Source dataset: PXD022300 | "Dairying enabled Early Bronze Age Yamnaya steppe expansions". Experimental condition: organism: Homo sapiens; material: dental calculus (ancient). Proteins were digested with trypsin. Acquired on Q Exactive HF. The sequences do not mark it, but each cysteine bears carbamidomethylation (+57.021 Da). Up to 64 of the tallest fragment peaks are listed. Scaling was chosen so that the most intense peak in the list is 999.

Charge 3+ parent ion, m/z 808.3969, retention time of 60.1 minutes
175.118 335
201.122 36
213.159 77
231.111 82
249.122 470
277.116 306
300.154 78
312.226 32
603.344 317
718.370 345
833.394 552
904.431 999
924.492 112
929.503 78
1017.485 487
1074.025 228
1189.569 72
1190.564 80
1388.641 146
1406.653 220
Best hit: EFIGERPLYEGDIADDSLLDR
Match confidence: fairly confident, 90%
Runners-up: none in contention
Modified residues: none
Precursor mass error: +1.5 ppm
Bond coverage: 9 of 20
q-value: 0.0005
Ion assignments: y1 175.118, int SL 201.122, a2 249.122, b2 277.116, int IGE 300.154, y5 603.344, y6 718.370, y7 833.394, y8 904.431, b8-H2O 924.492, y18++ 1017.485, y19++ 1074.025, y11 1189.569, y11 iso1 1190.564, b12-H2O 1388.641, b12 1406.653